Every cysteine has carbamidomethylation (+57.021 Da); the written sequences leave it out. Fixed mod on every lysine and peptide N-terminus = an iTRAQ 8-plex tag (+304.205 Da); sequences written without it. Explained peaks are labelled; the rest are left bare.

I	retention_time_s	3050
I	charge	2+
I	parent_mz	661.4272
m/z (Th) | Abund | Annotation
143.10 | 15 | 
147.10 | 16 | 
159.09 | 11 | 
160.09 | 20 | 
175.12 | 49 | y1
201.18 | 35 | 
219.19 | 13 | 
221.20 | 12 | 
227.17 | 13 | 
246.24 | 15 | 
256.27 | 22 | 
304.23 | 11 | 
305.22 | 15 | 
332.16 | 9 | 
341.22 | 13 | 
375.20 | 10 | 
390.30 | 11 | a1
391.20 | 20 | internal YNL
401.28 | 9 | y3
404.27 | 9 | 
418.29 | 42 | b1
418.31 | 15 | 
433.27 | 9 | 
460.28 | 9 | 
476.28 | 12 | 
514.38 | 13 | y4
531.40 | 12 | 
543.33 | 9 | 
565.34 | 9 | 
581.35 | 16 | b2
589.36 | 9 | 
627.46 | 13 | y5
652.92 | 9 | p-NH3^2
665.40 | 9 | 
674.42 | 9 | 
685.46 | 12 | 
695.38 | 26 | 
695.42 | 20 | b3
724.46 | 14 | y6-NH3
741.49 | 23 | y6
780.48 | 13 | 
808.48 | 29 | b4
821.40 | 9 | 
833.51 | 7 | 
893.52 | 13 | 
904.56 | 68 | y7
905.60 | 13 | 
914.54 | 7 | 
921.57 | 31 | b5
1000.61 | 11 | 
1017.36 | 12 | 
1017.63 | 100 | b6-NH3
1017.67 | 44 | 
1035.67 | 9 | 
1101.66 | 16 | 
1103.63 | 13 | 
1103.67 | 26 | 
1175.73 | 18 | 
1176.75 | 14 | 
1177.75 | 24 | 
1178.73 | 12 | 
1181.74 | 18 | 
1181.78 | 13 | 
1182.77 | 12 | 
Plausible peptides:
- LYNLLLLR [high]
Mods: only the fixed ones
Molecular formula: C56[13C]7H108N15[15N]O14
Error: -2.8 ppm
Explained intensity: 40%
From protein: Ubiquitin carboxyl-terminal hydrolase 15 (Usp15, Q8R5H1)
Protein positions: 606-613
Measured neutral mass: 1320.840 Da
Residues whose order the peaks leave open: none

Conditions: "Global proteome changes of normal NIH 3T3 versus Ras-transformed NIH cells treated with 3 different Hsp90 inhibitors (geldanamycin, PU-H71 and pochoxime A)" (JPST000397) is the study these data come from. Sample organism: Mus musculus. Sample details: material: cultured fibroblast cells; time: 24 h treatment; medium: DMEM with 10% fetal bovine serum; mixed in run: normal NIH-3T3 and Ras-transformed NIH-3T3 cells treated with vehicle (DMSO), geldanamycin, PU-H71 or pochoxime A. Proteins were cut into peptides with trypsin. Data were collected on TripleTOF 5600.